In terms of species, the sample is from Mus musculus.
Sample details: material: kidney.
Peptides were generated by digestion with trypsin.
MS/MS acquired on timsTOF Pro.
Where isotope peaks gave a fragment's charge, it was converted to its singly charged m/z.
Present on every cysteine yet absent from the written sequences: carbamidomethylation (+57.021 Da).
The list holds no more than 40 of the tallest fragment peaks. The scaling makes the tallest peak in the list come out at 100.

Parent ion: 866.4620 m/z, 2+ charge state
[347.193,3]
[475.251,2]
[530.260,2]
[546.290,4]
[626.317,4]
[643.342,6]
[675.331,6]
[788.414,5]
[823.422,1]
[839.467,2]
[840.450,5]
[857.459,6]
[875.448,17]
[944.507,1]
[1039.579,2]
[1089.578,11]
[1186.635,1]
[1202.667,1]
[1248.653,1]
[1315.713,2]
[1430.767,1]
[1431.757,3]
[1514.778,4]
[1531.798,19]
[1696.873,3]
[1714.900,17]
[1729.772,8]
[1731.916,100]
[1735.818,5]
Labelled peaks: 347.193 (y3 +AEK), 475.251 (y4 +Q), 546.290 (y5 +A), 675.331 (y6 +E), 788.414 (y7 +L), 875.448 (y8 +S), 1089.578 (y9 +K(hib)), 1202.667 (y10 +L), 1531.798 (y13 +TNN), 530.260 (b5), 643.342 (b6 +L), 944.507 (b8 +K(hib)S), 1186.635 (b10 +LE), 1514.778 (y13-17), 626.317 (b6-17), 839.467 (b7-18), 840.450 (b7-17), 1039.579 (b9-18), 1731.916 (parent)
First choice: TVTNNLK(hib)SLEAQAEK [0.90]
Chemical formula: C73H126N20O28; Intensity explained: 81%; Bond coverage: 9 of 14; Precursor neutral mass: 1730.909 Da